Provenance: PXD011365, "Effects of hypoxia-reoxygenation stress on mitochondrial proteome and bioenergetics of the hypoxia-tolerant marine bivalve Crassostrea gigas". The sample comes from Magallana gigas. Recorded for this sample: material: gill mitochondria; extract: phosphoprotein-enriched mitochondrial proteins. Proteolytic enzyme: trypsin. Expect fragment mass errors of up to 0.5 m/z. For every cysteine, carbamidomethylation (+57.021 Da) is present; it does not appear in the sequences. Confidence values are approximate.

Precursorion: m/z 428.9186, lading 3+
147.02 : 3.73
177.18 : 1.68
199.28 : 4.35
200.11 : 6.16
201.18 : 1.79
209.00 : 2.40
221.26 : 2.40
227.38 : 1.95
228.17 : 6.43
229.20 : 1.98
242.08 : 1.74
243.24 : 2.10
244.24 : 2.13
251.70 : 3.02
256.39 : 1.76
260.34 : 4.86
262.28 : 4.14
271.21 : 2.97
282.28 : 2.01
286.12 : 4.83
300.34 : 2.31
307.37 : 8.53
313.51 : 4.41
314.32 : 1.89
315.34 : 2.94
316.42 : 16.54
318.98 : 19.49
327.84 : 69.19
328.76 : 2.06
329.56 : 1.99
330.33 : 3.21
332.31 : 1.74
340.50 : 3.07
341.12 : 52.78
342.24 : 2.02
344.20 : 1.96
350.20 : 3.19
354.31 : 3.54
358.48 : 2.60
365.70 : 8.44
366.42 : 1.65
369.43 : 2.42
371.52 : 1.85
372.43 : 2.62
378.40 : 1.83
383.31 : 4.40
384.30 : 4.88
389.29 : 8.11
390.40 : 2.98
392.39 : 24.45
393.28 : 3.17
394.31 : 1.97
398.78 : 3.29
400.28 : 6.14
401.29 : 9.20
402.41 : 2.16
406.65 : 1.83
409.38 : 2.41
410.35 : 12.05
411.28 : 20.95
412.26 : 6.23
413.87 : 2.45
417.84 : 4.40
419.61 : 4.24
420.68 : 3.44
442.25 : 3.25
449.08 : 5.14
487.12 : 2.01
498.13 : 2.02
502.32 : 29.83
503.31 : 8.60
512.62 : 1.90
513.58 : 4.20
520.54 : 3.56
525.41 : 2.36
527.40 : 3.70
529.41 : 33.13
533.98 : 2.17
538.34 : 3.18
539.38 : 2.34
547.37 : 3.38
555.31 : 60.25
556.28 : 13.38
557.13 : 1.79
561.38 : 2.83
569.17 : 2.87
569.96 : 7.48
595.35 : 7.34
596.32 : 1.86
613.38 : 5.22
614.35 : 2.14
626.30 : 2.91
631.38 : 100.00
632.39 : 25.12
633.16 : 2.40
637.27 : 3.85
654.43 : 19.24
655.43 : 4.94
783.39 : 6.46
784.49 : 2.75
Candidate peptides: {"NLVDLVELELK": "99%"}
Modified residues: none | Formula: C58H101N13O19 | Theoretical neutral mass: 1283.7337 Da | Protein match: Sorting nexin (CGI_10006896, K1PEW1) | Order taken from the database: N1-L2, V3-D4, E9-L10
Fragment matches: 147.02 y1, 200.11 a2, 228.17 b2, 307.37 y5-H2O^2+, 316.42 y5^2+, 318.98 b6-H2O^2+, 327.84 b6^2+, 365.70 y6^2+, 389.29 y3, 390.40 y3 13C, 392.39 b7^2+, 442.25 b4, 502.32 y4, 503.31 y4 13C, 529.41 y9^2+, 555.31 b5, 556.28 b5 13C, 631.38 y5, 632.39 y5 13C, 654.43 b6, 655.43 b6 13C, 783.39 b7, 784.49 b7 13C